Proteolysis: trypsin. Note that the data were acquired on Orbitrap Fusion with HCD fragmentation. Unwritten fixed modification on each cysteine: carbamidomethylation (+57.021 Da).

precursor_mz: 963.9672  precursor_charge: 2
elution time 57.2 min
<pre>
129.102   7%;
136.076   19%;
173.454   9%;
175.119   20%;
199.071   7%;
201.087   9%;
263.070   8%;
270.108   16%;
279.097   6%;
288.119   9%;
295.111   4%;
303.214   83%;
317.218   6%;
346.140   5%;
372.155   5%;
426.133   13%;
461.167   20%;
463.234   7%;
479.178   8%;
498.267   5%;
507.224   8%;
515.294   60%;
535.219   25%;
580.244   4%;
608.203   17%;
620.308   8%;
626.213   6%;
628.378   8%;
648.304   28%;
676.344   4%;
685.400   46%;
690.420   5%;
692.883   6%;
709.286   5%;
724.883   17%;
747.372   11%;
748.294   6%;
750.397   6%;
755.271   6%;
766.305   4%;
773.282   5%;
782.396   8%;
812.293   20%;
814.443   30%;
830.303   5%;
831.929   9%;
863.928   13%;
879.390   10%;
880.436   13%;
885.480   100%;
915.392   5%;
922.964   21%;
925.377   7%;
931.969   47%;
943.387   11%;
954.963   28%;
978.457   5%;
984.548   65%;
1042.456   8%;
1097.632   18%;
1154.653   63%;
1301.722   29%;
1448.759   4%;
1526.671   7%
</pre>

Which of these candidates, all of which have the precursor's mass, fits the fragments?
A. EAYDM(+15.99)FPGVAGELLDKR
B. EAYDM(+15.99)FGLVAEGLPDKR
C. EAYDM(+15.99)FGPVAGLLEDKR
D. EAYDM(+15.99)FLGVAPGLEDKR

Result: B, EAYDM(+15.99)FGLVAEGLPDKR. Matched ions (b and y): 12 for A, 22 for B, 14 for C and 17 for D.

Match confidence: 0.99
Peak annotations: 175.119 = y1, 303.214 = y2, 515.294 = y4, 628.378 = y5, 685.400 = y6, 814.443 = y7, 885.480 = y8, 984.548 = y9, 1097.632 = y10, 1154.653 = y11, 1301.722 = y12, 1448.759 = y13, 724.883 = y13++, 782.396 = y14++, 863.928 = y15++, 201.087 = b2, 479.178 = b4, 626.213 = b5, 773.282 = b6, 830.303 = b7, 943.387 = b8, 1042.456 = b9, 498.267 = y4-NH3, 692.883 = y13-CH4SO++, 750.397 = y14-CH4SO++, 831.929 = y15-CH4SO++, 346.140 = b3-H2O, 461.167 = b4-H2O, 608.203 = b5-H2O, 709.286 = b6-CH4SO, 755.271 = b6-H2O, 766.305 = b7-CH4SO, 812.293 = b7-H2O, 879.390 = b8-CH4SO, 925.377 = b8-H2O, 978.457 = b9-CH4SO, 915.392 = a8, 931.969 = precursor-CH4SO++, 954.963 = precursor-H2O++, 263.070 = internal-DM(+15.99), 279.097 = internal-YD, 295.111 = internal-M(+15.99)F, 426.133 = internal-YDM(+15.99), 136.076 = imm. Y